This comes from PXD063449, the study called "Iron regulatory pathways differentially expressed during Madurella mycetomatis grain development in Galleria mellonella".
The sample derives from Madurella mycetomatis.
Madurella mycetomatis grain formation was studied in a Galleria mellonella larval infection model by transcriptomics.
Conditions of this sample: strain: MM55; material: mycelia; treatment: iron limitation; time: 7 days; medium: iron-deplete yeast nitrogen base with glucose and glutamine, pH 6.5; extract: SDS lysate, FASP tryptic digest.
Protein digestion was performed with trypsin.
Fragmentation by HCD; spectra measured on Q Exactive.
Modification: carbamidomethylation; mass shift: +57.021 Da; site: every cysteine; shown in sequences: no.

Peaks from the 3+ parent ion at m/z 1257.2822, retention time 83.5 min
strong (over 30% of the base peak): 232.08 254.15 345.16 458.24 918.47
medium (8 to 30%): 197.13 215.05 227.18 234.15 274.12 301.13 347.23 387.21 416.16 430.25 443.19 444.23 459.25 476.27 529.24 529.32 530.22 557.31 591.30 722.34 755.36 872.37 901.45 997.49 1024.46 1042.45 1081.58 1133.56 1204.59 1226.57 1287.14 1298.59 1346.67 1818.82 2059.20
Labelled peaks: internal PV at 197.13, internal LI at 227.18, b2 at 232.08, y2 at 234.15, internal CL at 274.12, internal GWG at 301.13, b3 at 345.16, y3 at 347.23, internal CLI at 387.21, internal DGWG at 416.16, a4 at 430.25, b4 at 458.24, y4 at 476.27, a5 at 529.32, b5 at 557.31, y5 at 591.30, y6 at 722.34, y8-NH3 at 901.45, y8 at 918.47, y10 at 1133.56, y11 at 1204.59, y13 at 1346.67
What it could be:
1. ACLIVIDGWGIPSEESPKDGDAIAAANTPVMDELSK	90%
Modified residues: only the fixed ones; Formula: C163H261N41O57S2; Monoisotopic mass: 3768.8226 Da; Intensity explained: 68%; Bonds covered: 13 of 35; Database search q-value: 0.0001; Residues whose order the peaks leave open: A1-C2, I6-I23, N27-T28, P29-V30, S35-K36